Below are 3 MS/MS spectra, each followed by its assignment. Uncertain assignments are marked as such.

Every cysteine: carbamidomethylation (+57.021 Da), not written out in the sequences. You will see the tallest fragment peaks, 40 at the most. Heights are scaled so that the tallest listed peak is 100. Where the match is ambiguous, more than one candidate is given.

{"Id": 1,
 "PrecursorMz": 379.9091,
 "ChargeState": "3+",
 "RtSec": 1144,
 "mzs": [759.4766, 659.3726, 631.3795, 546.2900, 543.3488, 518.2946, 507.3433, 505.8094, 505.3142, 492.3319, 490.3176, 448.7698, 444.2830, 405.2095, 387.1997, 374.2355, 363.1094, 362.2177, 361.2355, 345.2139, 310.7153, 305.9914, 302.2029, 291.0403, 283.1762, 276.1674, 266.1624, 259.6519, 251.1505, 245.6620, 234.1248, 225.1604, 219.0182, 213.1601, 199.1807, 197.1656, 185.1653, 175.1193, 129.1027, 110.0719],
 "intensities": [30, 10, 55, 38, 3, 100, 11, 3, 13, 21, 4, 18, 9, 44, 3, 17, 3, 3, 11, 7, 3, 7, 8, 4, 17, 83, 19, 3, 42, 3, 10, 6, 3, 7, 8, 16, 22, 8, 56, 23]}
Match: KLHKILETR
Match probability: 0.99
Runners-up: none in contention
Cleavages seen: 8 of 8 | Neutral mass: 1136.705 Da | Order taken from the database: none
Assigned peaks: imm. H (110.0719); y1 (175.1193); b2-NH3 (225.1604); b4-NH3^2 (245.6620); internal LH (251.1505); y4^2 (259.6519); internal HK (266.1624); y2 (276.1674); b5-NH3^2 (302.2029); b5^2 (310.7153); b3-H2O (361.2355); b3-NH3 (362.2177); precursor-NH3^3 (374.2355); y3-H2O (387.1997); y3 (405.2095); y7^2 (448.7698); b4-NH3 (490.3176); internal LHKI (492.3319); y8^2 (505.3142); b4 (507.3433); y4 (518.2946); y5 (631.3795); y6 (759.4766)

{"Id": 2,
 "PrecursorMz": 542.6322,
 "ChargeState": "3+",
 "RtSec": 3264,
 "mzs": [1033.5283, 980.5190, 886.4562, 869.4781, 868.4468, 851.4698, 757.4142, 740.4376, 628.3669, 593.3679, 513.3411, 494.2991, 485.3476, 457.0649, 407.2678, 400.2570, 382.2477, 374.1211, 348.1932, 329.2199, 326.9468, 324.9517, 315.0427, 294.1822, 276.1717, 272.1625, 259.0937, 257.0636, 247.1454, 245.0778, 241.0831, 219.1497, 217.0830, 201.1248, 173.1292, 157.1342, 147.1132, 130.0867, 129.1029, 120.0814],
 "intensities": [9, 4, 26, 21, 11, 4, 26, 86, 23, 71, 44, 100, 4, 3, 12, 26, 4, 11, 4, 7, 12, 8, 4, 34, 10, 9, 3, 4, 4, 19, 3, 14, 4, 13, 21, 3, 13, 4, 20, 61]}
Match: KSLAIN(+0.98)EEFVSIFK
Match probability: 0.99
Runners-up: none in contention
Cleavages seen: 11 of 13 | Neutral mass: 1624.875 Da | Order taken from the database: K1-L3
Assigned peaks: imm. F (120.0814); y1-H2O (129.1029); y1-NH3 (130.0867); y1 (147.1132); internal SL-CO (173.1292); internal SL (201.1248); internal N(+0.98)E-CO (217.0830); internal FV-CO (219.1497); internal EE-H2O (241.0831); internal N(+0.98)E (245.0778); internal FV (247.1454); internal EE (259.0937); internal SLA (272.1625); y2-H2O (276.1717); y2 (294.1822); b3 (329.2199); internal SIF (348.1932); internal N(+0.98)EE (374.1211); b4-H2O (382.2477); b4 (400.2570); y3 (407.2678); a5 (485.3476); y4 (494.2991); b5 (513.3411); y5 (593.3679); b6 (628.3669); y6 (740.4376); b7 (757.4142); y7-H2O (851.4698); b8-H2O (868.4468); y7 (869.4781); b8 (886.4562); y8-H2O (980.5190); b9 (1033.5283)

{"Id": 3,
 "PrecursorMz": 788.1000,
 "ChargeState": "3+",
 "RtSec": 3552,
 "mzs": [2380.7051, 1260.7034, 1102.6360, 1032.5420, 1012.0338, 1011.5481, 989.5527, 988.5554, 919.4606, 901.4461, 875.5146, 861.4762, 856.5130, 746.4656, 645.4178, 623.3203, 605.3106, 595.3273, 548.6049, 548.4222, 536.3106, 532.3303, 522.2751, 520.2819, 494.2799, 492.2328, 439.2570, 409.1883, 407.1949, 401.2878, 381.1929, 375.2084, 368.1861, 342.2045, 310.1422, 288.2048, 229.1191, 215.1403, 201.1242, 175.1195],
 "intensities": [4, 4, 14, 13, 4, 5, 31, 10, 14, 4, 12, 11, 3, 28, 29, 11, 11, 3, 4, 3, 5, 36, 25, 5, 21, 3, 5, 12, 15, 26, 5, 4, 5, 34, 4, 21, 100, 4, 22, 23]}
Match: VELPPPDLGPSSALNQ(+0.98)TLMLLR
Match probability: 0.55
Runners-up: VELPPPDLGPSSALN(+0.98)QTLMLLR (prob. 0.40)
Neutral mass: 2361.278 Da
Assigned peaks (best match): y1 (175.1195); a2 (201.1242); internal TL (215.1403); b2 (229.1191); y2 (288.2048); internal PPD (310.1422); b3 (342.2045); y3 (401.2878); internal PPPD (407.1949); b4 (439.2570); internal PPPDL (520.2819); y4 (532.3303); b5 (536.3106); y5 (645.4178); y6 (746.4656); b8 (861.4762); y7 (875.5146); y8 (989.5527); y9 (1102.6360); y11 (1260.7034)

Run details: The sample was prepared from Homo sapiens. Protein cleavage by trypsin. Fragmentation technique: HCD.